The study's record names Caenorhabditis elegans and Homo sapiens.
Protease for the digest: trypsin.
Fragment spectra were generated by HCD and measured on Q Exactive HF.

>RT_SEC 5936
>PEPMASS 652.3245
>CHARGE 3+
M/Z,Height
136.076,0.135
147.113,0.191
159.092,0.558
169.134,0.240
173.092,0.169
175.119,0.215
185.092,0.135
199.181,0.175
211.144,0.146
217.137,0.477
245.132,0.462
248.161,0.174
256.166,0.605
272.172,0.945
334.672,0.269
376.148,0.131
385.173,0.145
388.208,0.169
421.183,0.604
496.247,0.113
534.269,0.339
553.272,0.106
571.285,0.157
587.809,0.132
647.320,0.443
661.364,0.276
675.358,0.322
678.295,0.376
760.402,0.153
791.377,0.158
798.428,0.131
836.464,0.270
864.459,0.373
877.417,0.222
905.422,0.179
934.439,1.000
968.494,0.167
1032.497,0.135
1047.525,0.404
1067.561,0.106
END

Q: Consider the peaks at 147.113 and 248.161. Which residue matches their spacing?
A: The residue matching the gap of 101.048 is threonine (T), residue mass 101.048.

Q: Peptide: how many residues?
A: Its length is 17 residues.

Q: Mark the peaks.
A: y_1 at 147.11, y_2 at 248.16, y_6 at 678.30, y_7 at 791.38, y_8 at 905.42, b_5 at 571.29, b_6^2 at 334.67, b_8 at 864.46, b_4-H2O at 496.25, b_5-H2O at 553.27, a_8 at 836.46, W immonium at 159.09

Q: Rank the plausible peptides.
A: EIRDGPPVWNIGDEETK
Confidence: 99%

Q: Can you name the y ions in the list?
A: y1, y2, y6, y7 and y8.